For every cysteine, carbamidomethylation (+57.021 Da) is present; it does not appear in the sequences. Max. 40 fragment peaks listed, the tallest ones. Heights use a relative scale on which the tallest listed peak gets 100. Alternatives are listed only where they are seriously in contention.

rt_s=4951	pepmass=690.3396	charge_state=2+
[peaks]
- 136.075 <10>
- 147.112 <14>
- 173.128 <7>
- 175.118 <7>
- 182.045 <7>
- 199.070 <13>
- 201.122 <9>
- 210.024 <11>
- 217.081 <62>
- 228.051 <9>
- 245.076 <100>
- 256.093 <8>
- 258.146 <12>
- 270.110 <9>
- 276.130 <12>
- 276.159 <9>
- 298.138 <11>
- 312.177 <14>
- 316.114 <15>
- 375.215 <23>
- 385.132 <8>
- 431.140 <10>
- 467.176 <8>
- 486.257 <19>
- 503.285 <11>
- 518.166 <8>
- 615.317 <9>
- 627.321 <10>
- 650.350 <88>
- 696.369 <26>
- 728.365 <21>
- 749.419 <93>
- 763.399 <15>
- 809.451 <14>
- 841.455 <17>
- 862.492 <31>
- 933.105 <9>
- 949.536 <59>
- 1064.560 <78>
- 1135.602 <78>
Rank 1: N(+0.98)EADSLVFQVEK [0.85]
PTMs: deamidation on N1
Molecular formula: C60H94N14O23
Monoisotopic mass: 1378.6616 Da
Matched intensity: 75%
Cleavages seen: 9 of 11
Precursor neutral mass: 1378.665 Da
Assignments: 147.11 -> y1; 173.13 -> internal SL-CO; 201.12 -> internal SL; 217.08 -> a2; 228.05 -> b2-NH3; 245.08 -> b2; 258.15 -> y2-H2O; 276.16 -> y2; 316.11 -> b3; 375.22 -> y6^2; 431.14 -> b4; 486.26 -> y4-NH3; 503.29 -> y4; 518.17 -> b5; 650.35 -> y5; 749.42 -> y6; 862.49 -> y7; 949.54 -> y8; 1064.56 -> y9; 1135.60 -> y10

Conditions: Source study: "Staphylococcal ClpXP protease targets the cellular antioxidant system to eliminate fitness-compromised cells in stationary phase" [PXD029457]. Taxonomy: Staphylococcus aureus. 100 µg protein reduced (DTT), alkylated (iodoacetamide), trypsin digested, C18 cleaned; 500 ng on 50 cm PepMap C18 nanoLC, 155 min gradient; Orbitrap Fusion Lumos DDA, HCD, MS1 120k, MS2 30k. Protein cleavage by trypsin. The instrument was Orbitrap Fusion Lumos.